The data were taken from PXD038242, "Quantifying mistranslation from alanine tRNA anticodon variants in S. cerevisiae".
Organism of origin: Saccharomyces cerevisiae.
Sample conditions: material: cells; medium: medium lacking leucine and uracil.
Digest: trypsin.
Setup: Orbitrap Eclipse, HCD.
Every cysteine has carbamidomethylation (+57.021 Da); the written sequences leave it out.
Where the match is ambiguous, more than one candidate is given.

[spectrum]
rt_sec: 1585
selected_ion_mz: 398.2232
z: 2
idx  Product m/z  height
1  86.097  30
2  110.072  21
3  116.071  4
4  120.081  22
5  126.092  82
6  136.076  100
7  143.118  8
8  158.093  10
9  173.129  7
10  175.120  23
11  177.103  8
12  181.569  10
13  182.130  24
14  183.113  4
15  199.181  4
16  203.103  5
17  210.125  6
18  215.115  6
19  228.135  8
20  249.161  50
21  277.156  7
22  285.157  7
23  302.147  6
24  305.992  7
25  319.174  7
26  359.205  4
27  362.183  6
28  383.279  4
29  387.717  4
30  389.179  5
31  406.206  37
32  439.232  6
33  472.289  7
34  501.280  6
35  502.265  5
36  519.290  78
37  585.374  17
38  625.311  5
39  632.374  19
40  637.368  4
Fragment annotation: y1 = 175.120 | y3 = 319.174 | y4 = 406.206 | y5 = 519.290 | y6 = 632.374 | b2 = 277.156 | y1-NH3 = 158.093 | y2-NH3 = 215.115 | y3-NH3 = 302.147 | y4-NH3 = 389.179 | y5-H2O = 501.280 | y5-NH3 = 502.265 | a2 = 249.161 | imm(L/I) = 86.097 | imm(Y) = 136.076
Peptide candidates:
1) YLLSSGR	98%
Formula: C35H58N10O11
Source protein: Adenosylhomocysteinase (SAH1, P39954)
Species: Saccharomyces cerevisiae
Precursor neutral mass: 794.432 Da
Order not fixed by the main ion series: S5-G6